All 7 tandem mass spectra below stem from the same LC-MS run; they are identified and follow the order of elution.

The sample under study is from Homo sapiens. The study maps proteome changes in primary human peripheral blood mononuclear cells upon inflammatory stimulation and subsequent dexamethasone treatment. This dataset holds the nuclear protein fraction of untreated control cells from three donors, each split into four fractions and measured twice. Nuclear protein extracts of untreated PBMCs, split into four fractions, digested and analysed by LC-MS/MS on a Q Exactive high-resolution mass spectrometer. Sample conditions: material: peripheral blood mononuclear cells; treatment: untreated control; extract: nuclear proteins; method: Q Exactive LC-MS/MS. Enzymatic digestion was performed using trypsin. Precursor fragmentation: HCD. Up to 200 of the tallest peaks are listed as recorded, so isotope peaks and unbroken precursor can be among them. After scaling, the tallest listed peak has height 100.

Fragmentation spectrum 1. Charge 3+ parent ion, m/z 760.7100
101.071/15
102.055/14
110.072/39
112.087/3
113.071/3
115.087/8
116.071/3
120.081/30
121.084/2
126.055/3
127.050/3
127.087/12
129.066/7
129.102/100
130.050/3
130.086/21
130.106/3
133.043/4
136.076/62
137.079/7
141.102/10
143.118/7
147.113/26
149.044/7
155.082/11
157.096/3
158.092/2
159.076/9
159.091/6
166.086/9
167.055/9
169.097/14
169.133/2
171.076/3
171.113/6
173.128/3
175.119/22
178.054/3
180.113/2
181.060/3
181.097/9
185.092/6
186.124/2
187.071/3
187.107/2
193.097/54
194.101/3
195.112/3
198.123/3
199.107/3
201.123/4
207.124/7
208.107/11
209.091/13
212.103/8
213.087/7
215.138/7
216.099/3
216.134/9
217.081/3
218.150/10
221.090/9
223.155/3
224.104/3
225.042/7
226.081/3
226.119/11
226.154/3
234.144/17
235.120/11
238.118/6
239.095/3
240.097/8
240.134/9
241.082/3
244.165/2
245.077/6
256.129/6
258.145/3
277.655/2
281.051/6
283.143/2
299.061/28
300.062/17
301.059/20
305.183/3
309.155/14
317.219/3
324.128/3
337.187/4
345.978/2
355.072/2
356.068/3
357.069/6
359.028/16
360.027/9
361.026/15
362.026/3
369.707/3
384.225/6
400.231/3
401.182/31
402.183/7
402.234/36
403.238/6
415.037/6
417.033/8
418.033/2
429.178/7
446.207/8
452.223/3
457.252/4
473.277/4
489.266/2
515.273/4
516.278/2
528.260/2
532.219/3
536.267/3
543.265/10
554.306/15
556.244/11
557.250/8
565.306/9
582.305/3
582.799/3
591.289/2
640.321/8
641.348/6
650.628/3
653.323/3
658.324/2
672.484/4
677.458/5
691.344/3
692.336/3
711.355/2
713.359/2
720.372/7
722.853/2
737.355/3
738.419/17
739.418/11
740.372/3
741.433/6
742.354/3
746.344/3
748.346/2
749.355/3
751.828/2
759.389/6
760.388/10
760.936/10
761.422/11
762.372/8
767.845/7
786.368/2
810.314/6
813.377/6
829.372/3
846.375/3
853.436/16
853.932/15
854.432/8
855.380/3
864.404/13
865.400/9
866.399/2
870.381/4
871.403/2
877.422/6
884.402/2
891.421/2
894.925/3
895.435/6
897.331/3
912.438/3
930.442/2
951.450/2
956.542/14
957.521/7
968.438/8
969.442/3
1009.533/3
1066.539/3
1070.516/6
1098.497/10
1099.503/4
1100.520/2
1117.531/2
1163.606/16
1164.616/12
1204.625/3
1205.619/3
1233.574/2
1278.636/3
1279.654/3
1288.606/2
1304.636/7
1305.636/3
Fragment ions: 147.113 y1 +K, 234.144 y2 +S, 305.183 y3 +A, 402.234 y4 +P, 473.277 y5 +A, 738.419 y8 +PPA, 369.707 y8 2+, 1009.533 y11 +PSS, 1066.539 y12 +G, 1163.606 y13 +P, 582.305 y13 2+, 853.436 y18 2+, 226.119 b2 +QP, 283.143 b3 +G, 446.207 b4 +Y, 129.102 y1-H2O, 130.086 y1-NH3, 216.134 y2-H2O, 384.225 y4-H2O, 208.107 b2-H2O, 209.091 b2-NH3, 429.178 b4-NH3, 556.244 b5-H2O, 864.404 b8-H2O, 1098.497 b10-H2O, 894.925 b18-H2O 2+, 930.442 b19-H2O 2+, 101.071 a1, 198.123 a2, 238.118 internal PAS-H2O, 240.134 internal PAA, 256.129 internal PAS, 309.155 internal PPN, 337.187 internal PPAA, 543.265 internal PPNPH, 640.321 internal PPNPHP, 110.072 imm(H), 136.076 imm(Y), 130.106 y1-H2O 13C, 137.079 imm(Y) 13C, 403.238 y4 13C, 557.250 b5-H2O 13C, 739.418 y8 13C, 853.932 y18 2+ 13C, 854.432 y18 2+ 13C2, 865.400 b8-H2O 13C, 866.399 b8-H2O 13C2, 1099.503 b10-H2O 13C, 1164.616 y13 13C
First choice: QPGYQPPNPHPGPSSPPAAPASK as its M+1 isotope
ID confidence: highly likely
Runners-up: none in contention

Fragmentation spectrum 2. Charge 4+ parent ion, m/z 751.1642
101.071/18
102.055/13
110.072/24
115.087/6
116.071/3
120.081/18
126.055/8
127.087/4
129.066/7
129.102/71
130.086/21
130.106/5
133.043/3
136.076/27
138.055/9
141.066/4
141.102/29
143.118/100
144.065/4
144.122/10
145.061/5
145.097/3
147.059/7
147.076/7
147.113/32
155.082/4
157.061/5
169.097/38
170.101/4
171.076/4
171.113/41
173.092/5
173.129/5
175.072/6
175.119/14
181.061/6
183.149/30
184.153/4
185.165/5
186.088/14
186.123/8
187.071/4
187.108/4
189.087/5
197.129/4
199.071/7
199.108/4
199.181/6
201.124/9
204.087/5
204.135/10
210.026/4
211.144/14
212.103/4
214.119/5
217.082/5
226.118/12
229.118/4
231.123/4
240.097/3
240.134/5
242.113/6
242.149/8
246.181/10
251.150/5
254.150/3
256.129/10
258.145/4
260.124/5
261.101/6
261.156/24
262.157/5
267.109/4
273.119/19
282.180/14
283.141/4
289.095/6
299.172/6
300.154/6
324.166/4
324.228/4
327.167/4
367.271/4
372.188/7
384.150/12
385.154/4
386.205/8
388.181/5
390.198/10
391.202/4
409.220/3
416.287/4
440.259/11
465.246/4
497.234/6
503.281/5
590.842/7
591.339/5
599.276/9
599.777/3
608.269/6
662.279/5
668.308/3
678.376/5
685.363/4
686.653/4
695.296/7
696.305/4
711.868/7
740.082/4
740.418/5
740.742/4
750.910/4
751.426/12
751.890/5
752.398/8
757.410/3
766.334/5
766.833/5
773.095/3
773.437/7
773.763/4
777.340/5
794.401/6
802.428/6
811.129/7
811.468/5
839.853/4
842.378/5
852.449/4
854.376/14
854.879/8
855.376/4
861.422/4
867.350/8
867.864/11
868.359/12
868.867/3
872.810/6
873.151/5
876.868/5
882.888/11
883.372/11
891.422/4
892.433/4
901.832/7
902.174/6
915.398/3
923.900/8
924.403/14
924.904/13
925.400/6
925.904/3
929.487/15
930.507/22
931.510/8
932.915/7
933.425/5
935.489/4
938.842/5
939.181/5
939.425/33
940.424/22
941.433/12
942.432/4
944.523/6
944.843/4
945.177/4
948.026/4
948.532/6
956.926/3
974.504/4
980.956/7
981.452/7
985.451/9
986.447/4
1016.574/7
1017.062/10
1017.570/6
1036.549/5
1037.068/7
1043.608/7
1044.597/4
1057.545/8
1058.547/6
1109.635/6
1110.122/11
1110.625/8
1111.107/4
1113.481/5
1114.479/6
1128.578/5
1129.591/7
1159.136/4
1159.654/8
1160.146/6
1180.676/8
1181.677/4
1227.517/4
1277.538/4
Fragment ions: 147.113 y1 +K, 246.181 y2 +V, 416.287 y4 +GL, 802.428 y7 +EEQ, 930.507 y8 +K, 1043.608 y9 +L, 1180.676 y10 +H, 590.842 y10 2+, 948.026 y16 2+, 1016.574 y17 2+ +H, 1109.635 y19 2+ +SV, 740.082 y19 3+, 1159.136 y20 2+ +V, 773.095 y20 3+, 944.523 y25 3+, 171.113 b2 +AV, 300.154 b3 +E, 685.363 b7, 1036.549 b19 2+, 129.102 y1-H2O, 130.086 y1-NH3, 143.118 a2, 273.119 internal SGQ, 299.172 internal GQL, 324.166 internal SVH, 386.205 internal SGQL, 101.071 imm(Q), 102.055 imm(E), 110.072 imm(H), 130.106 y1-H2O 13C, 144.122 a2 13C, 591.339 y10 2+ 13C, 740.418 y19 3+ 13C, 931.510 y8 13C, 948.532 y16 2+ 13C, 1181.677 y10 13C
First choice: AVESGQLVSVHEKESIKHLKEEQGLVK
ID confidence: highly likely
Runners-up: none in contention

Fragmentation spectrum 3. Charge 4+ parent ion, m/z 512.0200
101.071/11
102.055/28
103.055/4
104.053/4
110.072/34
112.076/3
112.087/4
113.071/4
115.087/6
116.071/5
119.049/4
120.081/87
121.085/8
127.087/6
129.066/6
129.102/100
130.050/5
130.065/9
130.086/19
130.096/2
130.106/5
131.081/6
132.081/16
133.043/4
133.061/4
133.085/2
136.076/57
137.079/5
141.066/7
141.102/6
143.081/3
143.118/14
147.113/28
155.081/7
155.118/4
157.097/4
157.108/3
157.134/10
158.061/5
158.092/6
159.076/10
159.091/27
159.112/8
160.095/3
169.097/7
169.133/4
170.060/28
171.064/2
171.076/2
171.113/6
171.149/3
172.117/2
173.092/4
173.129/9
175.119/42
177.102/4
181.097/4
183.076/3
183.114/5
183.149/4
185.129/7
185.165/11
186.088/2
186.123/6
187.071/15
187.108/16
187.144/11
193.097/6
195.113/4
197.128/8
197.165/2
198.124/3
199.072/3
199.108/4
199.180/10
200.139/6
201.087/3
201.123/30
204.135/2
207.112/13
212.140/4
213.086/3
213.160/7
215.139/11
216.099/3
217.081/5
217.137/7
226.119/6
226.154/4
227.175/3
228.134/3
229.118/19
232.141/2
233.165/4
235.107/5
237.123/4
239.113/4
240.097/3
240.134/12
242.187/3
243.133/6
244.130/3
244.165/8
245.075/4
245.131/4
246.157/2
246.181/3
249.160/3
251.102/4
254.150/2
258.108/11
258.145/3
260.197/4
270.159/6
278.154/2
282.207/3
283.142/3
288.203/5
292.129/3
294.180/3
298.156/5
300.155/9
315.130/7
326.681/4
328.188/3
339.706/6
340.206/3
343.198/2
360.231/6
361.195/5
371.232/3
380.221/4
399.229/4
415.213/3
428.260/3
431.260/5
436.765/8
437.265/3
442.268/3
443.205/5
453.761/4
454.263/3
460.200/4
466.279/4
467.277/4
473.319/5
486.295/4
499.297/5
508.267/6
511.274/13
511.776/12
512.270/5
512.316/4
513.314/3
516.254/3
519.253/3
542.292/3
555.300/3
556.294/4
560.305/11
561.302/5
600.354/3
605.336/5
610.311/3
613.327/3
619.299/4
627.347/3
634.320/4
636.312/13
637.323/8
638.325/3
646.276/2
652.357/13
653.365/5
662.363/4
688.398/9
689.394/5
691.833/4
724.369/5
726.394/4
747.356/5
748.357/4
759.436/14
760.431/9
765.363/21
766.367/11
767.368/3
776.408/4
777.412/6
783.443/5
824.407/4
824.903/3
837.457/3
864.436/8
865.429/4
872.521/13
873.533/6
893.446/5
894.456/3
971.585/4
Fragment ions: 147.113 y1 +K, 246.181 y2 +V, 360.231 y3 +N, 431.260 y4 +A, 560.305 y5 +E, 688.398 y6 +K, 759.436 y7 +A, 380.221 y7 2+, 872.521 y8 +L, 436.765 y8 2+, 971.585 y9 +V, 486.295 y9 2+, 600.354 y11 2+ +DL, 158.092 b2 2+ +WK, 646.276 b5 +DTD, 129.102 y1-H2O, 130.086 y1-NH3, 343.198 y3-NH3, 542.292 y5-H2O, 627.347 y12-NH3 2+, 298.156 b2-NH3, 315.130 b5-NH3 2+, 102.055 imm(E), 159.091 imm(W), 160.095 imm(W) 13C, 437.265 y8 2+ 13C
First choice: WKDTDEADLVLAKEANVK
ID confidence: highly likely
Runners-up: none in contention

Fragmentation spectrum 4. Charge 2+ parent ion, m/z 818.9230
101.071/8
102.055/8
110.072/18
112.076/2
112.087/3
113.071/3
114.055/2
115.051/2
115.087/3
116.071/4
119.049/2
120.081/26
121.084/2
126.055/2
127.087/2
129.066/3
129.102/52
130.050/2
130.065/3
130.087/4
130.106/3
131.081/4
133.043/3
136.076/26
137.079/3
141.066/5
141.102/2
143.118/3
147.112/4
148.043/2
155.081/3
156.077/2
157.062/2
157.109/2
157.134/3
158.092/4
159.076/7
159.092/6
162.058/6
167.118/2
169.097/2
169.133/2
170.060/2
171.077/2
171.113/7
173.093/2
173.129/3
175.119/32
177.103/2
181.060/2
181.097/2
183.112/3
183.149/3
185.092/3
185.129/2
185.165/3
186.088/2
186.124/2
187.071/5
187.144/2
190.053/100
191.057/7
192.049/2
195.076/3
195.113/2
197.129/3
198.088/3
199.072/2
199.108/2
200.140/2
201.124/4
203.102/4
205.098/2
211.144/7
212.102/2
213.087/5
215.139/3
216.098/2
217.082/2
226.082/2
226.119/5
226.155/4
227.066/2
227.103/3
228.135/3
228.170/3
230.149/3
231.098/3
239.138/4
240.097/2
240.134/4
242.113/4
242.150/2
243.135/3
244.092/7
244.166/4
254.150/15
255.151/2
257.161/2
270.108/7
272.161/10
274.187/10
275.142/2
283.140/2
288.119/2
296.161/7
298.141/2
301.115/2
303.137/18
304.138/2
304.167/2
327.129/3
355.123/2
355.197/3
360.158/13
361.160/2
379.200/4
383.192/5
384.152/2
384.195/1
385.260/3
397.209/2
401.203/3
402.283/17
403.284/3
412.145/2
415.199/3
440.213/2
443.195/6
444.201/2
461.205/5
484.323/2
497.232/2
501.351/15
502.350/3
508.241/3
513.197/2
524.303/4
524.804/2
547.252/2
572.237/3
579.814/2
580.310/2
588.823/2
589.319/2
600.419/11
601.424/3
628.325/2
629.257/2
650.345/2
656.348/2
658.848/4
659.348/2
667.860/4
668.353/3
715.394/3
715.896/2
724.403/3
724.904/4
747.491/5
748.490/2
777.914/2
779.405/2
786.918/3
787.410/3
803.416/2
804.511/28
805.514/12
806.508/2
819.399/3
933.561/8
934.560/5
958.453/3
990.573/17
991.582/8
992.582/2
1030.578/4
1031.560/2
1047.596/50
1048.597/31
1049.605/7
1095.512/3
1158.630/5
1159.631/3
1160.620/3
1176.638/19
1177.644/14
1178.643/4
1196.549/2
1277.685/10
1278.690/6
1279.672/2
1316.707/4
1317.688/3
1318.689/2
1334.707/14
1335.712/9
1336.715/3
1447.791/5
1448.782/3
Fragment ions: 175.119 y1 +R, 274.187 y2 +V, 402.283 y3 +K, 501.351 y4 +V, 600.419 y5 +V, 747.491 y6 +F, 804.511 y7 +G, 933.561 y8 +E, 990.573 y9 +G, 1047.596 y10 +G, 524.303 y10 2+, 1176.638 y11 +E, 588.823 y11 2+, 1277.685 y12 +T, 1334.707 y13 +G, 667.860 y13 2+, 1447.791 y14 +L, 724.403 y14 2+, 190.053 b1 +[Acetyl]-M[Oxidation], 303.137 b2 +L, 360.158 b3 +G, 461.205 b4 +T, 157.109 y1-H2O, 158.092 y1-NH3, 257.161 y2-NH3, 385.260 y3-NH3, 484.323 y4-NH3, 1030.578 y10-NH3, 1158.630 y11-H2O, 579.814 y11-H2O 2+, 1316.707 y13-H2O, 1317.688 y13-NH3, 658.848 y13-H2O 2+, 715.394 y14-H2O 2+, 239.138 b2-CH4SO, 296.161 b3-CH4SO, 397.209 b4-CH4SO, 443.195 b4-H2O, 572.237 b5-H2O, 629.257 b6-H2O, 162.058 a1, 275.142 a2, 786.918 p-CH4SO 2+, 115.051 internal GG, 131.081 internal GT-CO, 141.066 internal GT-H2O, 143.118 internal LG-CO, 159.076 internal GT, 171.113 internal LG, 177.103 internal GF-CO, 187.071 internal EG, 203.102 internal TE-CO, 205.098 internal GF, 213.087 internal TE-H2O, 226.082 internal EGG-H2O, 228.170 internal VK, 231.098 internal TE, 244.092 internal EGG, 254.150 internal LGT-H2O, 270.108 internal GTE-H2O, 272.161 internal LGT, 288.119 internal GTE, 301.115 internal GGEG, 304.167 internal GFV, 401.203 internal LGTE, 102.055 imm(E), 112.087 imm(R-NH3), 120.081 imm(F), 121.084 imm(F) 13C, 191.057 b1 13C, 255.151 internal LGT-H2O 13C, 304.138 b2 13C, 361.160 b3 13C, 403.284 y3 13C, 444.201 b4-H2O 13C, 502.350 y4 13C, 524.804 y10 2+ 13C, 580.310 y11-H2O 2+ 13C, 601.424 y5 13C, 659.348 y13-H2O 2+ 13C, 715.896 y14-H2O 2+ 13C, 724.904 y14 2+ 13C, 748.490 y6 13C, 805.514 y7 13C, 934.560 y8 13C, 991.582 y9 13C, 992.582 y9 13C2, 1048.597 y10 13C, 1049.605 y10 13C2, 1159.631 y11-H2O 13C, 1177.644 y11 13C, 1178.643 y11 13C2, 1278.690 y12 13C, 1318.689 y13-NH3 13C, 1335.712 y13 13C, 1336.715 y13 13C2, 1448.782 y14 13C
First choice: [Acetyl]-M[Oxidation]LGTEGGEGFVVKVR
ID confidence: almost certain
Runners-up: none in contention

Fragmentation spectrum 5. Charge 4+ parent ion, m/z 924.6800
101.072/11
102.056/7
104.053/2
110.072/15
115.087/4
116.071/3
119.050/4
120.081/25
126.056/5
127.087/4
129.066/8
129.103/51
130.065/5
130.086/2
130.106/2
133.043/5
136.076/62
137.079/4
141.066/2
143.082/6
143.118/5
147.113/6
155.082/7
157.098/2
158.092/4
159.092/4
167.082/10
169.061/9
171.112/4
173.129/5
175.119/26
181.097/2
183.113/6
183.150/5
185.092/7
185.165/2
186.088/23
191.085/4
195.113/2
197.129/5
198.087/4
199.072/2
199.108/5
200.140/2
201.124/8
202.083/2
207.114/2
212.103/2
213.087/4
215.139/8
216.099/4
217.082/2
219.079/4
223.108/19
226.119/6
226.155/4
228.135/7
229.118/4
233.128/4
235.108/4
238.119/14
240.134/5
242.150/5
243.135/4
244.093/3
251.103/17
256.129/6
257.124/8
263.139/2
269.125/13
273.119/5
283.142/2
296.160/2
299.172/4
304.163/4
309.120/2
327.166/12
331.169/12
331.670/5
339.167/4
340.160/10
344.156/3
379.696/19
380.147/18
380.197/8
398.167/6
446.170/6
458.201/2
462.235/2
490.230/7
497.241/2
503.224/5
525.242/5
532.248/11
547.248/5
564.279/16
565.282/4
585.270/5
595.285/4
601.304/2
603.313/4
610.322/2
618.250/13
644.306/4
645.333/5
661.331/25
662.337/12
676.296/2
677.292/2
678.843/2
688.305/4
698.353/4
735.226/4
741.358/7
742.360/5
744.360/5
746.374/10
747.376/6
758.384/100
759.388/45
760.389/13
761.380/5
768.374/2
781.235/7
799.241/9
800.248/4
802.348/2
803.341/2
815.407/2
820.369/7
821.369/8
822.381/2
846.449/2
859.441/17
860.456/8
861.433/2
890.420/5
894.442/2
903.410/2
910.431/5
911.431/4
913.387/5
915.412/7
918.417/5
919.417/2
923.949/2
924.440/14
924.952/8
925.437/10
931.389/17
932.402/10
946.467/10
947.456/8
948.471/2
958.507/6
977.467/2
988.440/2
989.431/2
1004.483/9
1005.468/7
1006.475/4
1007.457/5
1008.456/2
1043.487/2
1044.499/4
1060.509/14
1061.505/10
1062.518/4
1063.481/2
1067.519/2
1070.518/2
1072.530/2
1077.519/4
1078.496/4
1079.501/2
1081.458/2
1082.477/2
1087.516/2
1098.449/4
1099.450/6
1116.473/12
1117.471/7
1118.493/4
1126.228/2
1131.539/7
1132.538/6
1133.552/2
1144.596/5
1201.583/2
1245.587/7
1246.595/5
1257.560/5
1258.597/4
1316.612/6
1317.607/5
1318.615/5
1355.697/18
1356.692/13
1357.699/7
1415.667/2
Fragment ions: 175.119 y1 +R, 304.163 y2 +E, 564.279 y4 +PY, 661.331 y5 +P, 331.169 y5 2+, 758.384 y6 +P, 379.696 y6 2+, 946.467 y8 +ST, 1060.509 y9 +N, 1131.539 y10 +A, 1245.587 y11 +N, 1316.612 y12 +A, 186.088 b2 +GQ, 283.142 b3 +P, 340.160 b4 +G, 525.242 b6 +NA, 688.305 b7 +Y, 803.341 b8 +D, 931.389 b10 +GA, 1116.473 b12 +GQ, 547.248 y4-NH3, 644.306 y5-NH3, 741.358 y6-NH3, 1043.487 y9-NH3, 169.061 b2-NH3, 913.387 b10-H2O, 1099.450 b12-NH3, 158.092 a2, 115.087 internal AA-CO, 127.087 internal PG-CO, 129.066 internal GA, 143.082 internal AA, 143.118 internal AV-CO, 155.082 internal PG, 157.098 internal PS-CO, 167.082 internal PS-H2O, 171.112 internal AV, 173.129 internal LS-CO, 181.097 internal TP-H2O, 183.113 internal LS-H2O, 185.092 internal PS, 191.085 internal SM-CO, 195.113 internal PP, 198.087 internal SQ-H2O, 199.108 internal TP, 201.124 internal LS, 202.083 internal NS, 207.114 internal AY-CO, 216.099 internal SQ, 219.079 internal SM, 226.119 internal QP, 228.135 internal GAV, 235.108 internal AY, 238.119 internal PSA-H2O, 242.150 internal AVA, 244.093 internal DGA, 256.129 internal PSA, 257.124 internal AGQ, 269.125 internal PGN, 273.119 internal SQG, 296.160 internal TPP, 299.172 internal GAVA, 327.166 internal PSAA, 344.156 internal SQGA, 490.230 internal PSAAY, 503.224 internal PGNAY, 603.313 internal PSAAYL, 618.250 internal PGNAYD, 101.072 imm(Q), 102.056 imm(E), 104.053 imm(M), 136.076 imm(Y), 137.079 imm(Y) 13C, 331.670 y5 2+ 13C, 380.197 y6 2+ 13C, 565.282 y4 13C, 662.337 y5 13C, 742.360 y6-NH3 13C, 759.388 y6 13C, 760.389 y6 13C2, 1044.499 y9-NH3 13C, 1061.505 y9 13C, 1117.471 b12 13C, 1132.538 y10 13C, 1133.552 y10 13C2, 1246.595 y11 13C, 1317.607 y12 13C, 1318.615 y12 13C2
First choice: GQPGNAYDGAGQPSAAYLSMSQGAVANANSTPPPYER as its M+1 isotope
ID confidence: highly likely
Runners-up: none in contention

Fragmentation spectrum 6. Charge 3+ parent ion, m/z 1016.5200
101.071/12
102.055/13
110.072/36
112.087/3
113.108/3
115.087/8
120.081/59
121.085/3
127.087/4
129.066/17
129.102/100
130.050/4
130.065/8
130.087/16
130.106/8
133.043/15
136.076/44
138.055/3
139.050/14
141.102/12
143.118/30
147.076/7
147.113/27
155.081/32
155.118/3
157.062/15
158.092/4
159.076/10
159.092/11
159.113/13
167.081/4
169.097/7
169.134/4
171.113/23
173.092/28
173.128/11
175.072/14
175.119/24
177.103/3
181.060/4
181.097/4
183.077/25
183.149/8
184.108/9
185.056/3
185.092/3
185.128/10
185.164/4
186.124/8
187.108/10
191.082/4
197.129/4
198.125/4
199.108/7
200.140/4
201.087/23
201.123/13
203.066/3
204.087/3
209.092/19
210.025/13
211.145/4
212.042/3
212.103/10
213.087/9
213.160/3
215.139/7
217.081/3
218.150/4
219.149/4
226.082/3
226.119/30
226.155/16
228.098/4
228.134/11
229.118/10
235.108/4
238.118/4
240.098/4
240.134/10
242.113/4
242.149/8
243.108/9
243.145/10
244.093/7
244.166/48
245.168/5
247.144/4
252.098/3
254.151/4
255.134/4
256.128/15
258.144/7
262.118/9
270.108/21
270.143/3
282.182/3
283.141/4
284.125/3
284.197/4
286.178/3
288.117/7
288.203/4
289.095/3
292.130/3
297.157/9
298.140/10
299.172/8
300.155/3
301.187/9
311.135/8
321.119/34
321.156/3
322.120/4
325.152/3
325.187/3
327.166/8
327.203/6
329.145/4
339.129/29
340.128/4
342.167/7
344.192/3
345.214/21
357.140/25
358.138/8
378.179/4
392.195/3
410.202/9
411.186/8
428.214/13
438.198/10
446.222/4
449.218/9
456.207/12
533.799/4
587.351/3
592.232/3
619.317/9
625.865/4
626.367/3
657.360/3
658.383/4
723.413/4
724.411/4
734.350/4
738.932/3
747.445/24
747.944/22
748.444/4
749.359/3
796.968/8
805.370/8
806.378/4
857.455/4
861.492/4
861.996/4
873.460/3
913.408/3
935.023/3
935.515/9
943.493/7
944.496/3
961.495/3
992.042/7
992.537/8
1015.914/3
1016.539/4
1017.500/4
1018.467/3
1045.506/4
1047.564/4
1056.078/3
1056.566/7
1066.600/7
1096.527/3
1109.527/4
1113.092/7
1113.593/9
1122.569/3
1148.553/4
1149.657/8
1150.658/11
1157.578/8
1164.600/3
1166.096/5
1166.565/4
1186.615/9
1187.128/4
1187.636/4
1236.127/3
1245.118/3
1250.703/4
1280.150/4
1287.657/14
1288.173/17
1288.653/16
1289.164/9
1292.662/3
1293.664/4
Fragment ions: 147.113 y1 +K, 244.166 y2 +P, 345.214 y3 +T, 587.351 y5 +NK, 658.383 y6 +A, 747.445 y13 2+, 796.968 y14 2+ +V, 861.492 y15 2+ +E, 935.023 y16 2+ +F, 992.042 y17 2+ +N, 1056.078 y18 2+ +Q, 1113.092 y19 2+ +N, 1186.615 y20 2+ +F, 1287.657 y22 2+ +SD, 201.087 b2 +EA, 288.117 b3 +S, 129.102 y1-H2O, 130.087 y1-NH3, 226.155 y2-H2O, 327.203 y3-H2O, 738.932 y13-NH3 2+, 1047.564 y18-NH3 2+, 183.077 b2-H2O, 270.108 b3-H2O, 357.140 b4-H2O, 456.207 b5-H2O, 102.055 a1, 173.092 a2, 299.172 internal IAN, 344.192 internal NKT, 428.214 internal EIAN, 723.413 internal PNRIIE, 101.071 imm(Q), 112.087 imm(R-NH3), 120.081 imm(F), 121.085 imm(F) 13C, 245.168 y2 13C, 724.411 internal PNRIIE 13C, 747.944 y13 2+ 13C, 748.444 y13 2+ 13C2, 861.996 y15 2+ 13C, 992.537 y17 2+ 13C, 1113.593 y19 2+ 13C
First choice: EASSVSDFNQNFEVPNRIIEIANKTPK
ID confidence: highly likely
Runners-up: none in contention

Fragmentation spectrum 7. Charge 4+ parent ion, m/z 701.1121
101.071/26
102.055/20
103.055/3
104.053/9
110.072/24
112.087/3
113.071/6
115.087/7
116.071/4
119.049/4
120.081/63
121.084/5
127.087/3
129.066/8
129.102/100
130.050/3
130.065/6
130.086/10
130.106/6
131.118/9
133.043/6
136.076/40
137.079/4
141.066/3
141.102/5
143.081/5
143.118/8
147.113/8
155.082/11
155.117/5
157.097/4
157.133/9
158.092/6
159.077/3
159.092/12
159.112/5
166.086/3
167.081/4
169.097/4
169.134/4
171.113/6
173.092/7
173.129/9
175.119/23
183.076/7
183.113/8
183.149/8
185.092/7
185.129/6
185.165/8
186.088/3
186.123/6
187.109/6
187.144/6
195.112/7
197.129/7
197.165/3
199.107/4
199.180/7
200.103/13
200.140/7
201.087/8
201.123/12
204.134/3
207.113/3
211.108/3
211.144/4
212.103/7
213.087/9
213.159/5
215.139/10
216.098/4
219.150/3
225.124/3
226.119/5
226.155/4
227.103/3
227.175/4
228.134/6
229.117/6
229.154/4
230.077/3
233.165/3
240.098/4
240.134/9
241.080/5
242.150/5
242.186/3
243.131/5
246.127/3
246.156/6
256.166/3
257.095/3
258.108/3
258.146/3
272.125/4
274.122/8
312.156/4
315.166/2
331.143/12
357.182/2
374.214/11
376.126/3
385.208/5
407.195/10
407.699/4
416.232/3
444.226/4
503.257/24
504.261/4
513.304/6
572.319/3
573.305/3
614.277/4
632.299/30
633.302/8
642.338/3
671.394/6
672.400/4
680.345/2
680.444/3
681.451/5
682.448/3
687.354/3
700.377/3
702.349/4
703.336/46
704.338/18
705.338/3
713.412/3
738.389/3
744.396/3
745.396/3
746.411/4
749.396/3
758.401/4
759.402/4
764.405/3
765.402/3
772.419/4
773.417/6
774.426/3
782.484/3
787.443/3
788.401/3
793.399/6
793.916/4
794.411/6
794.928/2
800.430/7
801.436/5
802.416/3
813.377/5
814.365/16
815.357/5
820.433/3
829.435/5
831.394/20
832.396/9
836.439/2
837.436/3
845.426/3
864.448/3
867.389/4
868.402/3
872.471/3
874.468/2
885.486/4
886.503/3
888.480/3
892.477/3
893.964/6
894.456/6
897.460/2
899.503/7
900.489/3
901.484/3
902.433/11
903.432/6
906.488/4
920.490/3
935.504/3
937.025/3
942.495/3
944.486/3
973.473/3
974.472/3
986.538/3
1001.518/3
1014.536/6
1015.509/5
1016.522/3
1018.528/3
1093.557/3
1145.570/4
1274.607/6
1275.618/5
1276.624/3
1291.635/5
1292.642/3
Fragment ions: 175.119 y1 +R, 246.156 y2 +A, 374.214 y3 +Q, 503.257 y4 +E, 632.299 y5 +E, 703.336 y6 +A, 831.394 y7 +Q, 902.433 y8 +A, 1015.509 y9 +I, 764.405 y14 2+, 274.122 b2 +LC[Carbamidomethyl], 331.143 b3 +G, 444.226 b4 +L, 572.319 b5 +K, 671.394 b6 +V, 800.430 b7 +E, 899.503 b8 +V, 1014.536 b9 +D, 1145.570 b10 +M, 1274.607 b11 +E, 758.401 b13 2+ +KI, 793.916 b14 2+ +A, 829.435 b15 2+ +A, 893.964 b16 2+ +E, 158.092 y1-NH3, 813.377 y7-H2O, 814.365 y7-NH3, 407.195 y7-H2O 2+, 749.396 b13-H2O 2+, 820.433 b15-H2O 2+, 246.127 a2, 416.232 a4, 986.538 a9, 256.166 internal IAA, 272.125 internal AAE, 385.208 internal IAAE, 101.071 imm(Q), 102.055 imm(E), 104.053 imm(M), 112.087 imm(R-NH3), 133.043 imm(C(cam)), 407.699 y7-H2O 2+ 13C, 504.261 y4 13C, 633.302 y5 13C, 672.400 b6 13C, 704.338 y6 13C, 705.338 y6 13C2, 794.411 b14 2+ 13C, 801.436 b7 13C, 832.396 y7 13C, 903.432 y8 13C, 1275.618 b11 13C, 1276.624 b11 13C2
First choice: LC[Carbamidomethyl]GLKVEVDMEKIAAEIAQAEEQAR
ID confidence: almost certain
Runners-up: none in contention